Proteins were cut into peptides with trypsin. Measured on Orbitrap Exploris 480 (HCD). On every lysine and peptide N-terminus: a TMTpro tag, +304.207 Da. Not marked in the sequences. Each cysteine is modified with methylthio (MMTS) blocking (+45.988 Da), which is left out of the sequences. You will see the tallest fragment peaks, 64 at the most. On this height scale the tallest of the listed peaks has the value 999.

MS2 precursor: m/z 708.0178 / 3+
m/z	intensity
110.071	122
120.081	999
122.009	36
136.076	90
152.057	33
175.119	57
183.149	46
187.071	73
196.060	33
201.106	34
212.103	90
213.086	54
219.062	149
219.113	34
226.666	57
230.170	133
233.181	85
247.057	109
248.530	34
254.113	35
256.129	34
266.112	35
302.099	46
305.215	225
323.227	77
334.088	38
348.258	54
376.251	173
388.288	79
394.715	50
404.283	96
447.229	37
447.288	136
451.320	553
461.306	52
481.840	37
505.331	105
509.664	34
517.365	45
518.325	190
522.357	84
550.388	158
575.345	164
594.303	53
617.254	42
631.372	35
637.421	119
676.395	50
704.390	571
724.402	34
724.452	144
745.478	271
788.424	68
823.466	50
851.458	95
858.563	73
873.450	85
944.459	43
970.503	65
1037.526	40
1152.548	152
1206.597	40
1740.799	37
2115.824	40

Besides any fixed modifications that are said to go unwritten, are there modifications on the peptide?
Negative.

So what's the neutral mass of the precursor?
Taking the proton mass 1.00728 off the m/z and then multiplying by 3 gives 2121.032 Da.

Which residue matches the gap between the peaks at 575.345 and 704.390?
Spacing 129.045 -> glutamate (E), residue mass 129.043.

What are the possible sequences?
AAAGEFADDPCSSVK, probability 99%

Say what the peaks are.
imm. F 120.08, b5+ 704.39, y1+ 451.32, intact tag 305.22, b3+ 518.33, b1+ 376.25, b4+ 575.35, y2+ 550.39, b9+ 1152.55, PC-CO internal 219.06, y4+ 724.45, b2+ 447.29, y3+ 637.42, PC internal 247.06, b6+ 851.46, y5+ 873.45, GE internal 187.07, y6+ 970.50, DP internal 213.09, a1+ 348.26, a5+ 676.40, a6+ 823.47, ADD internal 302.10, b8+ 1037.53, PCS internal 334.09, FA internal 219.11